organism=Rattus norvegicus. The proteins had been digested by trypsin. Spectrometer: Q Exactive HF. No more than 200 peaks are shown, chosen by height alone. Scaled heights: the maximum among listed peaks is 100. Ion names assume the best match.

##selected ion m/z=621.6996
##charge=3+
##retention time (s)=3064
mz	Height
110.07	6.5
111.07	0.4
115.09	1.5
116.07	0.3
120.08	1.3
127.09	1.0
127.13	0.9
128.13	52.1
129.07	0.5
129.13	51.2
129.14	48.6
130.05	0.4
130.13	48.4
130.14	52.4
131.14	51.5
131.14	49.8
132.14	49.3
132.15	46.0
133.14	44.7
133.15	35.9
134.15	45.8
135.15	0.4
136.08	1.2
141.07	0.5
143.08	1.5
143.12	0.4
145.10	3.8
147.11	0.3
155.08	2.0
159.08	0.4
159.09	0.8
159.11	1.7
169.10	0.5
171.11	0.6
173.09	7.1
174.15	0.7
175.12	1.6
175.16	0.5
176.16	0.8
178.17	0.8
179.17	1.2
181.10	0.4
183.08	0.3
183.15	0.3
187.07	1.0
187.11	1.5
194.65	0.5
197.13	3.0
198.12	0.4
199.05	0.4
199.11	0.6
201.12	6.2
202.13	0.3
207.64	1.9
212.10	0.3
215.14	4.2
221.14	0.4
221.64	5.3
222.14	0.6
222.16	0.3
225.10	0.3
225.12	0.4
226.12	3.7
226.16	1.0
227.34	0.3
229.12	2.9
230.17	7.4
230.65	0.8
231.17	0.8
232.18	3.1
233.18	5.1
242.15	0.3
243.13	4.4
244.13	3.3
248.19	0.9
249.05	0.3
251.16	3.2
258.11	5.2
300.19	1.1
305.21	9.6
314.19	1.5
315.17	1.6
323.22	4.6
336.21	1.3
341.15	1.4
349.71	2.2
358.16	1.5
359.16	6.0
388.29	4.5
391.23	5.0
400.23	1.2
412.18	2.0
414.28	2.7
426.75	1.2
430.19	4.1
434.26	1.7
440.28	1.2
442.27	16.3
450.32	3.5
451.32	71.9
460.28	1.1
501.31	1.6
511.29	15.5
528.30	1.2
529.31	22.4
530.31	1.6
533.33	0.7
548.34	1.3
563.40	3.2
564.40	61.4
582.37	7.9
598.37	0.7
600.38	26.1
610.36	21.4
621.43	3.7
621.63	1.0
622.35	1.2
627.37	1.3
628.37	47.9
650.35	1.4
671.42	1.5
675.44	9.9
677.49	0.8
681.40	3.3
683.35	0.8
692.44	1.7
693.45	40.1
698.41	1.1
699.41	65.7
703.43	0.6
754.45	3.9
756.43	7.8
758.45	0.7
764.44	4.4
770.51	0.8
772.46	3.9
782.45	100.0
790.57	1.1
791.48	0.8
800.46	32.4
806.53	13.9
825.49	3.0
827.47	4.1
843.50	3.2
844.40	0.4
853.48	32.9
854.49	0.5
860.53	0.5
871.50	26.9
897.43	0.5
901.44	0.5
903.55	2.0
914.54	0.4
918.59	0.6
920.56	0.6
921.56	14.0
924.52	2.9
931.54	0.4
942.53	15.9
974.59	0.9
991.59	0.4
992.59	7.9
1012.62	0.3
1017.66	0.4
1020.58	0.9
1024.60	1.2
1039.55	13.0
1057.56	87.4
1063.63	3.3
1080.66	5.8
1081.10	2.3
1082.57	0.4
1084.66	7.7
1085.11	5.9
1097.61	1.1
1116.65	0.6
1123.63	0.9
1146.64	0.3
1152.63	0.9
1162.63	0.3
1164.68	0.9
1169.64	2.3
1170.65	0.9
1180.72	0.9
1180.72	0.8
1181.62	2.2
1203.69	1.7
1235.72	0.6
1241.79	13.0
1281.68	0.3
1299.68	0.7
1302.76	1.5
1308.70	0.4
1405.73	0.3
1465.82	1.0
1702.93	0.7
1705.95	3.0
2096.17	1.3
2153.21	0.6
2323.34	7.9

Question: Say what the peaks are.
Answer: 451.32 is y1 +K(tmtpro), 226.16 is y1++, 564.40 is y2 +L, 693.45 is y3 +E, 806.53 is y4 +L, 921.56 is y5 +D, 992.59 is y6 +A, 1063.63 is y7 +A, 1164.68 is y8 +T, 1235.72 is y9 +A, 442.27 is b1 +(tmtpro)-H, 221.64 is b1++, 529.31 is b2 +S, 628.37 is b3 +V, 699.41 is b4 +A, 800.46 is b5 +T, 871.50 is b6 +A, 942.53 is b7 +A, 1057.56 is b8 +D, 1299.68 is b10 +LE, 650.35 is b10++, 675.44 is y3-H2O, 903.55 is y5-H2O, 974.59 is y6-H2O, 511.29 is b2-H2O, 610.36 is b3-H2O, 681.40 is b4-H2O, 782.45 is b5-H2O, 853.48 is b6-H2O, 924.52 is b7-H2O, 1039.55 is b8-H2O, 1152.63 is b9-H2O, 1281.68 is b10-H2O, 414.28 is a1, 501.31 is a2, 600.38 is a3, 671.42 is a4, 772.46 is a5, 843.50 is a6, 914.54 is a7, 115.09 is internal AA-CO, 143.08 is internal AA, 143.12 is internal VA-CO, 145.10 is internal AT-CO, 155.08 is internal AT-H2O, 159.08 is internal AD-CO, 159.11 is internal SV-CO, 169.10 is internal SV-H2O, 171.11 is internal VA, 173.09 is internal AT, 187.07 is internal AD, 187.11 is internal SV, 201.12 is internal DL-CO, 215.14 is internal LE-CO, 225.12 is internal LE-H2O, 226.12 is internal ATA-H2O, 229.12 is internal DL, 243.13 is internal LE, 244.13 is internal ATA, 258.11 is internal AAD, 315.17 is internal ATAA, 358.16 is internal DLE, 359.16 is internal TAAD, 110.07 is immonium H, 305.21 is cleaved tag, 127.13 is reporter ion, 128.13 is reporter ion, 129.13 is reporter ion, 129.14 is reporter ion, 130.13 is reporter ion, 130.14 is reporter ion, 131.14 is reporter ion, 131.14 is reporter ion, 132.14 is reporter ion, 132.15 is reporter ion, 133.14 is reporter ion, 133.15 is reporter ion, 134.15 is reporter ion, 135.15 is reporter ion, 111.07 is immonium H M+1, 202.13 is internal DL-CO M+1, 222.14 is b1++ M+1, 530.31 is b2 M+1, 854.49 is b6-H2O M+1

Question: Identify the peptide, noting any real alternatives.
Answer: (tmtpro)-HSVATAADLELK(tmtpro) (99%)